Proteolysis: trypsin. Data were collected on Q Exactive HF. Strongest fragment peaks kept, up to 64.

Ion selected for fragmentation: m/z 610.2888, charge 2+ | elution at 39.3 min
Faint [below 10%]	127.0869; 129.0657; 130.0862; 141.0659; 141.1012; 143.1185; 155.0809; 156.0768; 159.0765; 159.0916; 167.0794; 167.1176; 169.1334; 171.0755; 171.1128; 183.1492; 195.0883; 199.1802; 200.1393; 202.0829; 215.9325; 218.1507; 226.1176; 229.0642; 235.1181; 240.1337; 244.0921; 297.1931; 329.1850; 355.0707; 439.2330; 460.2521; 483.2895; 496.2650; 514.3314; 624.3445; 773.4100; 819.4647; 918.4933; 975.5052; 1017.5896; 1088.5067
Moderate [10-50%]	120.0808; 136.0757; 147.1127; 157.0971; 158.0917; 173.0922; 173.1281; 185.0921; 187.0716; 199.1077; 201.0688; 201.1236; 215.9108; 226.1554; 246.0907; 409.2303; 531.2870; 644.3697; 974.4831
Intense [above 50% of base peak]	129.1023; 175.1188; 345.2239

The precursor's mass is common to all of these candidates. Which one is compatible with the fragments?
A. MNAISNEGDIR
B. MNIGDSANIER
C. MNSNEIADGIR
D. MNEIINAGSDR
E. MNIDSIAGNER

Choice C, MNSNEIADGIR. The counts of b and y ions that match are 4 for A, 4 for B, 8 for C, 3 for D and 3 for E.

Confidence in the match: 99%
What each peak is: 158.0917: y(1)-NH3, 175.1188: y(1), 229.0642: b(2)-NH3, 244.0921: ADG internal, 246.0907: b(2), 345.2239: y(3), 460.2521: y(4), 531.2870: y(5), 644.3697: y(6), 773.4100: y(7), 974.4831: y(9)